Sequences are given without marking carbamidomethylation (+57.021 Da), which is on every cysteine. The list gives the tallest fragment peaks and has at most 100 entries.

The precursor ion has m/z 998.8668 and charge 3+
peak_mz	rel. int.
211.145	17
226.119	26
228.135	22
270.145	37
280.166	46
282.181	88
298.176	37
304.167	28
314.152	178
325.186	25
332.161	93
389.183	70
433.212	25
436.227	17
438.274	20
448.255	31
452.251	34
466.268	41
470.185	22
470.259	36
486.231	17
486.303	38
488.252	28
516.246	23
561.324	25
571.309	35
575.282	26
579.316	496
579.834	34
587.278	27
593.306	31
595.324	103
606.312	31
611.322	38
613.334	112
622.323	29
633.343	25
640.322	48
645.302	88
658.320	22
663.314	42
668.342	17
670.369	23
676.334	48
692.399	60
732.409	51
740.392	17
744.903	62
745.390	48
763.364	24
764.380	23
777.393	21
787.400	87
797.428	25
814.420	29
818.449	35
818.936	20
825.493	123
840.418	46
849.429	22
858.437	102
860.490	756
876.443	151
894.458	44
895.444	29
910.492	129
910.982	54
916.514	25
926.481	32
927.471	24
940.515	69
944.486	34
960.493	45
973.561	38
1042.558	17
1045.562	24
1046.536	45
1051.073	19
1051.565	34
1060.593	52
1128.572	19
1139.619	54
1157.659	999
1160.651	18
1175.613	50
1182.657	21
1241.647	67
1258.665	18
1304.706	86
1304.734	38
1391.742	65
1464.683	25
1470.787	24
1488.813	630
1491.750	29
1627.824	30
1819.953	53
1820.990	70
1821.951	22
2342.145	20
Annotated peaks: y5 579.316 | y6 692.399 | y8 860.490 | y9 973.561 | y10 1060.593 | y11 1157.659 | y12 1304.734 | y13 1391.742 | y14 1488.813 | y14++ 744.903 | y15++ 818.449 | y17 1819.953 | y17++ 910.492 | y20++ 1051.073 | b9 894.458 | b12 1175.613 | y14-H2O 1470.787 | y20-NH3++ 1042.558 | b3-H2O 270.145 | b7-H2O 676.334 | b8-H2O 763.364 | b9-H2O 876.443 | int(LP) 211.145 | int(SLP-H2O) 280.166 | int(LPA) 282.181 | int(SLP) 298.176 | int(PSF-H2O) 314.152 | int(PSF) 332.161 | int(PSFT) 433.212 | int(PALPS) 466.268 | int(PSFPS) 516.246 | int(PALPSF) 613.334 | int(PSFPSF) 663.314
Sequences that fit:
- TSVTSFASLPALPSFPSFPSLPALPSFTK (0.90)
Molecular formula: C143H216N30O40
Error: -0.1 ppm
Intensity explained: 64%
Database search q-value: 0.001
Neutral mass: 2993.579 Da

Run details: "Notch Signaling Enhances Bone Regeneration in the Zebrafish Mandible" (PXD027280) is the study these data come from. Organism: Danio rerio. Experimental condition: material: regenerating mandible tissue. Enzyme used for proteolysis: trypsin. Measurements were performed with Q Exactive HF as the instrument. Fragment peaks have been charge-reduced to 1+ wherever their charge could be determined.